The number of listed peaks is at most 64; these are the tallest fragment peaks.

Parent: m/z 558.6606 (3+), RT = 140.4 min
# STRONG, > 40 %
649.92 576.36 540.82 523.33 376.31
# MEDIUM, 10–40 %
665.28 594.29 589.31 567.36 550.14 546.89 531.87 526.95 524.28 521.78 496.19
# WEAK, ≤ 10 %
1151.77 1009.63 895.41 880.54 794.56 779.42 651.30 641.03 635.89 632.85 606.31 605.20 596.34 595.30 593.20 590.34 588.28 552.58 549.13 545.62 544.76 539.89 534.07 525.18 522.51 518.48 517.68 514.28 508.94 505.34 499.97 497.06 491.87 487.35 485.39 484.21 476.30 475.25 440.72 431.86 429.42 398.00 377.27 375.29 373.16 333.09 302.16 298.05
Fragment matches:
y1 +K[TMT6plex]: 376.31
y2 +F: 523.33
y3 +A: 594.29
y4 +A: 665.28
y5 +E: 794.56
y6 +T: 895.41
b2 +[TMT6plex]-FV: 476.30
b3 +I: 589.31
b4 +W[Trp->Kynurenin]: 779.42
b5 +T: 880.54
b6 +E: 1009.63
b7²⁺ +A: 540.82
b8 +A: 1151.77
b6-H2O²⁺: 496.19
b7-H2O²⁺: 531.87
b8-H2O²⁺: 567.36
b6²⁺ or y2-H2O: 505.34
b8²⁺ or y3-H2O: 576.36
y2 M+1: 524.28
b3 M+1: 590.34
y3 M+1: 595.30
Proposed sequence: [TMT6plex]-FVIW[Trp->Kynurenin]TEAAFK[TMT6plex], probability 0.90
Monoisotopic mass: 1672.9594 Da
Error: +0.3 ppm
Explained intensity: 67%
Observed mass: 1672.960 Da

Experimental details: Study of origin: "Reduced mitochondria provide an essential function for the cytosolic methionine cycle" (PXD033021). Sample species: Paratrimastix pyriformis. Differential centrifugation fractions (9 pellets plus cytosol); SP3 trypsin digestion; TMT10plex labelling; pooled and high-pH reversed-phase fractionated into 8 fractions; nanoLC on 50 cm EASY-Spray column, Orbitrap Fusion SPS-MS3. Experimental condition: material: cells; tmt channels: differential centrifugation subcellular fractions (LOPIT). Digestion enzyme: trypsin. Measured on Orbitrap Fusion (CID). Expect fragment mass errors of up to 0.5 m/z.